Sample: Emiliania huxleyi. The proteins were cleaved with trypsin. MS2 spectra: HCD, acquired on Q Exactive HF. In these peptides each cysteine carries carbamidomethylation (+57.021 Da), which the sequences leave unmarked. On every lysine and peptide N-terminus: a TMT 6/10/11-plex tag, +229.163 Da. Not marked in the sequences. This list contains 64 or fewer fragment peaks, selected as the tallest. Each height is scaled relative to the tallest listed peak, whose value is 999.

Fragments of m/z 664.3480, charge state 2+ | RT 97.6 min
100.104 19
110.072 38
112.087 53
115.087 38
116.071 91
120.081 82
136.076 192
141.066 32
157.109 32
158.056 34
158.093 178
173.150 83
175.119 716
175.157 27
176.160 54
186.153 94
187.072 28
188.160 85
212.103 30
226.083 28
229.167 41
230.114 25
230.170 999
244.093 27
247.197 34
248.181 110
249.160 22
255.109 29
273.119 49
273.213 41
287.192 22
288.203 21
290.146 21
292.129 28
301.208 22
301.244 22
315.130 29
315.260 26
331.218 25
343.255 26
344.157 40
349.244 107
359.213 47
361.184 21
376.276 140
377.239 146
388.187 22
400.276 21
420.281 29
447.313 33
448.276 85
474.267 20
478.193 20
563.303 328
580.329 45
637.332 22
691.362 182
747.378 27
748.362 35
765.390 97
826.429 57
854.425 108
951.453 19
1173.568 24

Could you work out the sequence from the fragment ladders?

Precursor (2+) at m/z 664.3480: neutral mass 1326.681 Da.

The y ions, taken from the C-terminus, build up from water plus a proton (19.018):
y1 175.119: +156.101 = R
y2 290.146: +115.027 = D
y3 361.184: +71.038 = A
y4 474.267: +113.083 = L/I
y5 637.332: +163.065 = Y
y6 765.390: +128.058 = Q
y 951.453: +186.063 = possibly W, or A + D, or E + G
MH+ minus the last y ion: 376.24 = F with the terminal +229.16

Reading the b ions from the N-terminus, with a proton (1.007) as the start:
b1 377.239: +376.232 = F with the terminal +229.16
b2 448.276: +71.037 = A
b3 563.303: +115.027 = D
b4 691.362: +128.059 = Q
b5 854.425: +163.063 = Y

The peptide assignment is FADQYIADR, for which the calculated mass is 1326.677 Da. The steps do not tell L from I, so the letters chosen there are not shown by the ladders.

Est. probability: 0.99
Ions assigned:
| m/z | ion |
|---|---|
| 112.087 | Imm-R-NH3 |
| 120.081 | Imm-F |
| 136.076 | Imm-Y |
| 157.109 | y1-H2O |
| 158.093 | y1-NH3 |
| 175.119 | y1 |
| 187.072 | AD internal |
| 230.170 | whole tag |
| 244.093 | DQ internal |
| 273.119 | y2-NH3 |
| 290.146 | y2 |
| 292.129 | QY internal |
| 315.130 | ADQ internal |
| 344.157 | y3-NH3 |
| 349.244 | a1 |
| 361.184 | y3 |
| 377.239 | b1 |
| 420.281 | a2 |
| 448.276 | b2 |
| 474.267 | y4 |
| 478.193 | ADQY internal |
| 563.303 | b3 |
| 637.332 | y5 |
| 691.362 | b4 |
| 747.378 | y6-H2O |
| 748.362 | y6-NH3 |
| 765.390 | y6 |
| 826.429 | a5 |
| 854.425 | b5 |
| 951.453 | y8 |